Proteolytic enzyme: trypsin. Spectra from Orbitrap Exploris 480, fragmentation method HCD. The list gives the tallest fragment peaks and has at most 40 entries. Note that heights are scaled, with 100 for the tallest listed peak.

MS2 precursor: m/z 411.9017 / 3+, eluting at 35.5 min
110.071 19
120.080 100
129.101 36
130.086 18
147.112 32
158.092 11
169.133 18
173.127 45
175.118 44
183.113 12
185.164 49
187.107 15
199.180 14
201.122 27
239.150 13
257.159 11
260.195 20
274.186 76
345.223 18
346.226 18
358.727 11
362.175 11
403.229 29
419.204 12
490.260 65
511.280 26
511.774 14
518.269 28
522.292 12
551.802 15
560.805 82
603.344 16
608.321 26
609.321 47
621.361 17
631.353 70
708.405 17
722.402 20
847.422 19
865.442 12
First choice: IVRFDLSEVR, probability 99%
Mods: none; Formula: C55H92N16O16; Theoretical neutral mass: 1232.6877 Da; Precursor error: -3.6 ppm; Bonds covered: 8 of 9
Fragment matches: y1 at 175.12; y2 at 274.19; y3 at 403.23; y4 at 490.26; y5 at 603.34; y7 at 865.44; y8^2 at 511.28; y9^2 at 560.81; b5 at 631.35; y1-NH3 at 158.09; y2-NH3 at 257.16; y7-H2O at 847.42; y9-H2O^2 at 551.80; a2 at 185.16; internal LS-CO at 173.13; internal LS-H2O at 183.11; internal LS at 201.12; internal RFD at 419.20; internal VRFD at 518.27; F immonium at 120.08